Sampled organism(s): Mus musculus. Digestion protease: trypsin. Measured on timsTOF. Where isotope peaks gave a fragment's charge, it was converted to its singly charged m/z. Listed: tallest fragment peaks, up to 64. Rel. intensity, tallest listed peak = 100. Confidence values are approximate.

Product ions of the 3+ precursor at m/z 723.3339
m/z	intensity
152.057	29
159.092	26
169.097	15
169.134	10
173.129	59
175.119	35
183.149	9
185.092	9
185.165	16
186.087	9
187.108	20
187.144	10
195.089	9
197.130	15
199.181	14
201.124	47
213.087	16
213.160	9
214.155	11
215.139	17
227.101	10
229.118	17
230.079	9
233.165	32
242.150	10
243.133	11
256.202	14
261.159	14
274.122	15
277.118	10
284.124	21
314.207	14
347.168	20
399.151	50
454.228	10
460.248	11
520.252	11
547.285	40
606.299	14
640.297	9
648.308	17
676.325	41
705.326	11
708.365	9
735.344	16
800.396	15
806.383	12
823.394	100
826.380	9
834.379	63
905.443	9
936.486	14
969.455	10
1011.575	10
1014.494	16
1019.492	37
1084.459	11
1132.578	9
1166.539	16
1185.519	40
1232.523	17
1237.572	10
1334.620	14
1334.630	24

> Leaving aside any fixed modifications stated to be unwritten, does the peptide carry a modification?
Yes. Modification(s): deamidation on Q8.

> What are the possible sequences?
GHPDLQGQ(+0.98)PADDIFESIGDR, confident

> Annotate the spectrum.
y1 = 175.119, b2 = 195.089, GQ(+0.98)P internal = 284.124, y3 = 347.168, PADD internal = 399.151, PDLQ internal = 454.228, y4 = 460.248, b5 = 520.252, y5 = 547.285, PDLQGQ(+0.98) internal = 640.297, b6 = 648.308, y6 = 676.325, b7 = 705.326, y7-NH3 = 806.383, y7 = 823.394, b8 = 834.379, y8 = 936.486, y10 = 1166.539, b12 = 1232.523, y11 = 1237.572, y12 = 1334.620

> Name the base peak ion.
m/z 823.394 is assigned as y7, that is, the last 7 residues (FESIGDR), charge 1+.

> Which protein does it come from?
Protein ERGIC-53 (Lman1, Q9D0F3), residues 318 to 337.